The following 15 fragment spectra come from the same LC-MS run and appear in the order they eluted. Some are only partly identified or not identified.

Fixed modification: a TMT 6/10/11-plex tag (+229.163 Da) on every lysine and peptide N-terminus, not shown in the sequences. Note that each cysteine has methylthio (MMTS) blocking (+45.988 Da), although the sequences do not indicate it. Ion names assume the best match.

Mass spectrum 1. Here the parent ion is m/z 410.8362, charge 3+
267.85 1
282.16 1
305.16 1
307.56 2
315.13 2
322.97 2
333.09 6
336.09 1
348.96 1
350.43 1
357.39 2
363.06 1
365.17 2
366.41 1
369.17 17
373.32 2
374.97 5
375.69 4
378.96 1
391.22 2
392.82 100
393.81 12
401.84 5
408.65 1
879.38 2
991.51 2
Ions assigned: -
Likeliest peptide: unidentified

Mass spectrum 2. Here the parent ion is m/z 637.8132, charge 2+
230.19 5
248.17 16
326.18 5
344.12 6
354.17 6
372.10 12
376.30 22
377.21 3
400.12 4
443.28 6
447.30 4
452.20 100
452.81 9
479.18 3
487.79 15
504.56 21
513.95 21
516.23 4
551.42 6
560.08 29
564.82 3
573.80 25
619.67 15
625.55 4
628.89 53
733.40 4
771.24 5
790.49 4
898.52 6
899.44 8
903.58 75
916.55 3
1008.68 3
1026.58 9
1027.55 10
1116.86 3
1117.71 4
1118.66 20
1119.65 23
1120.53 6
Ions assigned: -
Likeliest peptide: no confident match

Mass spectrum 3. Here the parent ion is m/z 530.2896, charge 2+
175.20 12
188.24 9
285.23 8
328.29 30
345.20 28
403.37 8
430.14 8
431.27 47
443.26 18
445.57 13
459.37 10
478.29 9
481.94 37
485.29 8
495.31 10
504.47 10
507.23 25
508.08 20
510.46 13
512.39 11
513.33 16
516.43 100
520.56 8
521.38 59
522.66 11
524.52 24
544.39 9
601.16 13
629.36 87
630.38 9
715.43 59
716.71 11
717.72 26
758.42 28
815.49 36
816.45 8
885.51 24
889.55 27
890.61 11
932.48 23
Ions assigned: -
Likeliest peptide: no confident match

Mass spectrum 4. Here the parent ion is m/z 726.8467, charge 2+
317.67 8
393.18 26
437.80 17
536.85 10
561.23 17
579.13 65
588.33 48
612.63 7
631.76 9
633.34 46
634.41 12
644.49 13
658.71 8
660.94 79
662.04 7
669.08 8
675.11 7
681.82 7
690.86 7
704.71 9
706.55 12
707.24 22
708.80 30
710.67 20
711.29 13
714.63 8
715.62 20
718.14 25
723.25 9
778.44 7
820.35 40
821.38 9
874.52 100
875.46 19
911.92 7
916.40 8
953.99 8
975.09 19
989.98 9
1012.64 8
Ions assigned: -
Likeliest peptide: no reliable match

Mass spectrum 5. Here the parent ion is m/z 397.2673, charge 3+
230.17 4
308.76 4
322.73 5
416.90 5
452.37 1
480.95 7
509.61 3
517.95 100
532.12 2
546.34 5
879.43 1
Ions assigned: -
Likeliest peptide: no reliable match

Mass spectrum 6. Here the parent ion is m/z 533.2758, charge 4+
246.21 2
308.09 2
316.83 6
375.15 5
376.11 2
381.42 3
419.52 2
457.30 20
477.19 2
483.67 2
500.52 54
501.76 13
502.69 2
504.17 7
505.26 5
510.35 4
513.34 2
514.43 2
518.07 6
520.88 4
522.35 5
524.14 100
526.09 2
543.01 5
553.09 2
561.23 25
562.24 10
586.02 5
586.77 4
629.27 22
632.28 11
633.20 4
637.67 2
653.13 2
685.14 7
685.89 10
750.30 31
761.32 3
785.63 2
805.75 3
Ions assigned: -
Likeliest peptide: not identified

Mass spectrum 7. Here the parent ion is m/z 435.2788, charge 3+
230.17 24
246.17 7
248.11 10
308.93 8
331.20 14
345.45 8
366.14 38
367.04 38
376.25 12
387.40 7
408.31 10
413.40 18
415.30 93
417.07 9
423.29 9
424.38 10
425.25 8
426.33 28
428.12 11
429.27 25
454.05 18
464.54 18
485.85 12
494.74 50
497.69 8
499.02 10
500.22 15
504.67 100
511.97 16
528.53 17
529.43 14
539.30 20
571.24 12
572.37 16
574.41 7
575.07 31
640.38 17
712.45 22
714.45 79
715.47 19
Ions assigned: -
Likeliest peptide: unassigned

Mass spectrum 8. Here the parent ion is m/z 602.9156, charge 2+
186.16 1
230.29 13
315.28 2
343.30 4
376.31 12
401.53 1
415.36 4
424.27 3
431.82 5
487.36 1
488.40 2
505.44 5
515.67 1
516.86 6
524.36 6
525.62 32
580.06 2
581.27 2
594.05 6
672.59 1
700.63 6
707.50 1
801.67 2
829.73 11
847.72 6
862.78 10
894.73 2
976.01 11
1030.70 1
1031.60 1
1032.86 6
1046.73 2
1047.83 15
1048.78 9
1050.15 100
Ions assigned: -
Likeliest peptide: no confident match

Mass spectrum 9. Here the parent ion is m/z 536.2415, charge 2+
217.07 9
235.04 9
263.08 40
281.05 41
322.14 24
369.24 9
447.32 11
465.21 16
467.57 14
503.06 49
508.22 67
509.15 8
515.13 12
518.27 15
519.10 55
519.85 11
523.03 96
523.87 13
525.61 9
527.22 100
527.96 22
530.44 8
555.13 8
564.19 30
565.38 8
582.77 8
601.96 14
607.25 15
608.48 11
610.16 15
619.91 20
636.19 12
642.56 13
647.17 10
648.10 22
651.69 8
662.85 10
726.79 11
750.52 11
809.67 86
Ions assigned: -
Likeliest peptide: no confident match

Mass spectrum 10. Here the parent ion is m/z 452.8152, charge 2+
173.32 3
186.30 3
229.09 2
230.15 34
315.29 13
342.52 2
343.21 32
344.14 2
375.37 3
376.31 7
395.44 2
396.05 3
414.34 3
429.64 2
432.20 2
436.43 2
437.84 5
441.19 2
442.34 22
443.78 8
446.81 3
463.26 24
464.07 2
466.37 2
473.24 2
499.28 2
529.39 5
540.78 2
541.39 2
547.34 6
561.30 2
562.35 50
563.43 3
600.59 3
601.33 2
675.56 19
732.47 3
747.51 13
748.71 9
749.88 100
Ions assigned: -
Likeliest peptide: not identified

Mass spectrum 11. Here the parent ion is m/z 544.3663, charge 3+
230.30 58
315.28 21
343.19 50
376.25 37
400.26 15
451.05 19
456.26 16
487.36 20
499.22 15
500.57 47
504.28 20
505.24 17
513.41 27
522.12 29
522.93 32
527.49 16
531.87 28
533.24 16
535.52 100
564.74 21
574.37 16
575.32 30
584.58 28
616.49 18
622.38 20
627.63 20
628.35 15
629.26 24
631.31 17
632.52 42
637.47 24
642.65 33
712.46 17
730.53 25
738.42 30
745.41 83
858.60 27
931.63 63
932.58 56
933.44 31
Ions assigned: 315.28 = a1; 343.19 = b1; 376.25 = y1; 451.05 = b4++; 456.26 = b2; 487.36 = y2-NH3; 500.57 = b5++; 504.28 = y2; 564.74 = b7++; 575.32 = y3; 628.35 = b8++; 632.52 = y4
Likeliest peptide: LLKSVGAQK
Confidence: 0.95
Modified residues: only the fixed ones
Chemical formula: C66[13C]12H138N15[15N]3O18
Share of listed intensity explained: 28%
Protein: E3 ubiquitin-protein ligase Mdm2 (MDM2, Q00987)
Protein's organism: Homo sapiens

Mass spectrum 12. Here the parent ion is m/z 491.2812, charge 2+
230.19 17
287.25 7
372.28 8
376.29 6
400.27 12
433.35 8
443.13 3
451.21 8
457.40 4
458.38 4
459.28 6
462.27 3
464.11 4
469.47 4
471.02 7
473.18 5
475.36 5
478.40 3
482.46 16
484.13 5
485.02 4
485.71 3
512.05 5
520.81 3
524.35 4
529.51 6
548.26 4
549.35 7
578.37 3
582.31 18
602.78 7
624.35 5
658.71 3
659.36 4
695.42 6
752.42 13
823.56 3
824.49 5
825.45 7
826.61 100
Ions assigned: -
Likeliest peptide: no confident match

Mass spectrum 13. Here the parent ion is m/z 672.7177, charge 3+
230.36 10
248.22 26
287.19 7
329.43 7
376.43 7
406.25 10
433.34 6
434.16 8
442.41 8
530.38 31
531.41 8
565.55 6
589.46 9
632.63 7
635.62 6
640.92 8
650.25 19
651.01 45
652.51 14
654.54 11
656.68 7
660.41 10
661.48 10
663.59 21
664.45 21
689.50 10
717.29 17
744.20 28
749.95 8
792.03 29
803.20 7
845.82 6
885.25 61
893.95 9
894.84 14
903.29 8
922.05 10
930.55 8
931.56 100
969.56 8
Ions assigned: -
Likeliest peptide: not identified

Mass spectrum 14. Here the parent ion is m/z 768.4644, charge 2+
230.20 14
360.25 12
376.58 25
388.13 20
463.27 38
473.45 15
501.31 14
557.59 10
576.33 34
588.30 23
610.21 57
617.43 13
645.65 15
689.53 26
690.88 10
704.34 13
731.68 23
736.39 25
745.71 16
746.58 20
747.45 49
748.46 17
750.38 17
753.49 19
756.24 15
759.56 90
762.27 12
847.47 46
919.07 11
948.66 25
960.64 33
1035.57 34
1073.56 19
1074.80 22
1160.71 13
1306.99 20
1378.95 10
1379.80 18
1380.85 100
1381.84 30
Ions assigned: -
Likeliest peptide: unidentified

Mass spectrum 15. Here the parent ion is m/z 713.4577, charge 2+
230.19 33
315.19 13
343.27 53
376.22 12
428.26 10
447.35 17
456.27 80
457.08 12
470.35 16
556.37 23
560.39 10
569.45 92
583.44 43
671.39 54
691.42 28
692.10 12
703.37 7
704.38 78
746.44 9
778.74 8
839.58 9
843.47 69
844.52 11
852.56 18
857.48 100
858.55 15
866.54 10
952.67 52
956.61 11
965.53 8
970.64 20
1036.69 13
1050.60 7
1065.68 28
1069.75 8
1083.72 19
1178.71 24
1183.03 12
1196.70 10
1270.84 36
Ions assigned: -
Likeliest peptide: unidentified

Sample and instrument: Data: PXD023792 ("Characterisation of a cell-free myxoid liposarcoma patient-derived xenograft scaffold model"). Source organism: Homo sapiens. The study builds a cell-free 3D model of myxoid liposarcoma by decellularising patient-derived xenograft tumours grown in nude mice. Mass spectrometry characterised the protein composition of the scaffolds (four replicates), which were then repopulated with sarcoma cells with or without FUS::DDIT3 expression and studied by RNA sequencing. Decellularised scaffolds were homogenised, lysed in SDS/TEAB, reduced, alkylated (MMTS) and trypsin-digested by FASP, then TMT-labelled and analysed by LC-MS/MS on an Orbitrap Fusion. Sample details: material: decellularised tumour scaffold; clinical group: myxoid liposarcoma. Digestion: trypsin. Which instrument and fragmentation? Orbitrap Fusion and CID. Fragments were measured at unit resolution, so match them within 0.5 m/z.